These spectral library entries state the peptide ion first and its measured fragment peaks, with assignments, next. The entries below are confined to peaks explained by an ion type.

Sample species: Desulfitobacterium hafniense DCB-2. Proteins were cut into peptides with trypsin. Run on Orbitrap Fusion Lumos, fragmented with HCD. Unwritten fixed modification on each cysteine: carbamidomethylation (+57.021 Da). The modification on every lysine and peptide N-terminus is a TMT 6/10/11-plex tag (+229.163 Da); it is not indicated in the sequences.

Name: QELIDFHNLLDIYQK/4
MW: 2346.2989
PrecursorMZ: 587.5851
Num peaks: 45
101.071 3 imm. Q
110.072 35 imm. H
120.081 8 imm. F
136.076 100 imm. Y
200.140 4 internal NL-CO
201.124 3 internal ID-CO
228.135 3 internal NL
229.119 2 internal ID
230.171 21 tag ion
244.158 6 y2-NH3 2+
252.110 8 internal HN
257.141 2 internal FH-CO
285.136 6 internal FH
292.130 3 internal YQ
330.235 3 a1
358.230 7 b1
365.194 2 internal HNL
376.277 67 y1
399.179 5 internal FHN
400.163 3 internal DFH
456.247 2 internal NLLD
459.279 2 a2
486.326 6 y2-H2O
487.273 20 b2
487.310 38 y2-NH3
504.336 70 y2
512.262 2 internal FHNL
514.207 3 internal DFHN
556.803 28 b7 2+
572.363 2 a3
600.358 20 b3
604.819 4 b8-H2O 2+
613.824 71 b8 2+
650.374 4 y3-NH3
667.400 21 y3
670.366 26 b9 2+
713.442 10 b4
726.908 5 b10 2+
775.417 2 b11-H2O 2+
775.910 12 b11-NH3 2+
784.422 48 b11 2+
828.469 73 b5
947.542 6 a6
975.538 55 b6
1112.596 6 b7
ID confidence: 99%

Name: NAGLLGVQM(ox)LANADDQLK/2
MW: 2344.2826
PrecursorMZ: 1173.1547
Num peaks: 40
230.171 100 tag ion
285.157 5 internal GVQ
316.220 18 a1
344.215 51 b1
376.277 65 y1
387.257 17 a2
415.252 35 b2
444.280 5 a3
472.274 75 b3
489.362 30 y2
557.363 52 a4
585.358 97 b4
599.409 4 y3-H2O
600.394 18 y3-NH3
617.421 54 y3
670.447 15 a5
698.443 59 b5
732.448 37 y4
738.438 7 b6-NH3
755.464 77 b6
826.537 20 a7
837.505 5 b7-NH3
847.476 12 y5
854.533 41 b7
918.514 17 y6
954.596 8 a8
982.592 38 b8
1015.537 5 y7-NH3
1032.556 26 y7
1065.630 16 b9-CH4SO
1103.593 24 y8
1141.151 21 parent-CH4SO 2+
1178.711 10 b10-CH4SO
1216.680 8 y9
1249.750 7 b11-CH4SO
1299.715 12 y10-CH4SO
1363.800 7 b12-CH4SO
1427.771 10 y11-CH4SO
1583.859 12 y13-CH4SO
1664.881 7 b15-CH4SO
ID confidence: 99%

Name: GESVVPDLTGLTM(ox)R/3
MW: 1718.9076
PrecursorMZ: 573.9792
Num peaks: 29
175.120 12 y1
185.093 16 internal PD-CO
213.088 47 internal PD
230.171 20 tag ion
326.172 10 internal PDL
359.205 5 y3-CH4SO
388.242 4 a2
416.236 16 b2
423.204 5 y3
472.290 4 y4-CH4SO
475.274 11 a3
485.258 8 b3-H2O
503.269 68 b3
529.314 34 y5-CH4SO
584.327 9 b4-H2O
593.310 17 y5
602.338 100 b4
630.359 32 y6-CH4SO
673.411 11 a5
694.358 15 y6
701.406 49 b5
743.444 24 y7-CH4SO
807.442 7 y7
858.471 21 y8-CH4SO
913.487 16 b7
922.469 8 y8
955.524 37 y9-CH4SO
1019.523 8 y9
1020.526 9 y9 M+1
ID confidence: 99%

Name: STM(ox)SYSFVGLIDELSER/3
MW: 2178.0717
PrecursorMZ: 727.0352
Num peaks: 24
120.081 66 imm. F
136.076 40 imm. Y
175.119 28 y1
230.171 65 tag ion
317.203 13 b1
391.195 14 y3
418.251 17 b2
504.279 23 y4
565.287 27 b3
588.322 13 b4-CH4SO
633.322 50 y5
634.312 14 b4-H2O
652.320 45 b4
748.349 55 y6
815.383 25 b5
838.417 22 b6-CH4SO
861.434 46 y7
884.405 51 b6-H2O
902.416 47 b6
974.518 19 y8
1031.540 100 y9
1049.484 31 b7
1130.609 23 y10
1205.576 15 b9
ID confidence: 99%

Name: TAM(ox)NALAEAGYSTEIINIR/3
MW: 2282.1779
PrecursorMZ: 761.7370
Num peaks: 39
136.076 51 imm. Y
173.093 7 internal AE-CO
175.119 25 y1
183.077 8 internal AE-H2O
185.129 7 internal AL
200.140 7 internal IN-CO
201.088 23 internal AE
228.135 10 internal IN
230.171 16 tag ion
288.204 10 y2
331.220 7 b1
385.221 12 y3-NH3
402.256 15 b2
431.215 6 internal STEI
515.332 25 y4
549.293 41 b3
599.338 19 b4-CH4SO
628.416 31 y5
663.336 79 b4
670.375 27 b5-CH4SO
706.378 16 a5
734.374 100 b5
757.459 24 y6
783.459 20 b6-CH4SO
847.458 45 b6
854.497 14 b7-CH4SO
858.507 34 y7
918.495 24 b7
945.539 62 y8
983.540 8 b8-CH4SO
1047.538 10 b8
1108.603 26 y9
1111.600 8 b10-CH4SO
1118.576 6 b9
1165.625 60 y10
1175.597 15 b10
1236.662 24 y11
1365.705 10 y12
1436.742 14 y13
ID confidence: 99%

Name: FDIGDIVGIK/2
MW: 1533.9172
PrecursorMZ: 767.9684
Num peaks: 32
201.124 3 internal DI-CO
229.119 2 internal DI
230.171 50 tag ion
286.141 3 internal DIG
349.245 9 a1
359.251 1 y1-NH3
376.278 33 y1
377.241 12 b1
385.210 2 internal GDIV
401.169 4 internal DIGD
489.362 9 y2
492.268 72 b2
546.384 40 y3
577.358 5 a3
605.353 12 b3
645.453 21 y4
662.375 7 b4
758.538 24 y5
758.964 3 parent-H2O 2+
759.391 1 b5-H2O
777.402 100 b5
862.492 5 a6
873.565 4 y6
890.487 28 b6
930.587 17 y7
961.561 3 a7
989.556 21 b7
1043.671 14 y8
1046.577 24 b8
1131.667 4 a9
1158.699 8 y9
1159.663 9 b9
ID confidence: 99%